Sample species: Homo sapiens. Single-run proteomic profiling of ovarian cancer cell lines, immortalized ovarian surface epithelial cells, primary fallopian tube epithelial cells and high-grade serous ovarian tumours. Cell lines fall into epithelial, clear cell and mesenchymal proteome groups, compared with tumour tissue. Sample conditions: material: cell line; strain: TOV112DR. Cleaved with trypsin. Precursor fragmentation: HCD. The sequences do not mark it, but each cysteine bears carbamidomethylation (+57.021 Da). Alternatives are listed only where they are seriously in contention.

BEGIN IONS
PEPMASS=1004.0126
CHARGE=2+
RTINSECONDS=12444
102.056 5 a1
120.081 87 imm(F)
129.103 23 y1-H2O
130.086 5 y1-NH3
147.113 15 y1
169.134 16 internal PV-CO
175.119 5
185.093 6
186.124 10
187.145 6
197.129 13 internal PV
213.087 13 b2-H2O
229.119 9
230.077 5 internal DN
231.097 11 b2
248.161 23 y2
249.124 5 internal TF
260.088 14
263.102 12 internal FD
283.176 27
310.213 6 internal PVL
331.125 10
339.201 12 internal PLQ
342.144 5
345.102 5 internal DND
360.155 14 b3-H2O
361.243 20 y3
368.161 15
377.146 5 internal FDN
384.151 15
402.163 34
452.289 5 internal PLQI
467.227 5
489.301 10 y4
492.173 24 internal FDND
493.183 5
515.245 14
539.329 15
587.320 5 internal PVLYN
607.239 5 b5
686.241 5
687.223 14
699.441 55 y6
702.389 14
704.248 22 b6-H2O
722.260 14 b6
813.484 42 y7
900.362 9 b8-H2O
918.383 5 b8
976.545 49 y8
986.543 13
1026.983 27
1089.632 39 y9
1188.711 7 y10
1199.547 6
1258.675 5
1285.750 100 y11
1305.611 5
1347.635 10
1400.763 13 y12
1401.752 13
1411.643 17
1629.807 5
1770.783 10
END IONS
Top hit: ETFDNDPVLYNPLQITK
Match confidence: 99%
Modifications: none; Monoisotopic mass: 2005.9997 Da; Error: +5.5 ppm; Explained intensity: 67%; Bond coverage: 12 of 16; Order not shown by the fragments: E1-T2, F3-N5, P12-L13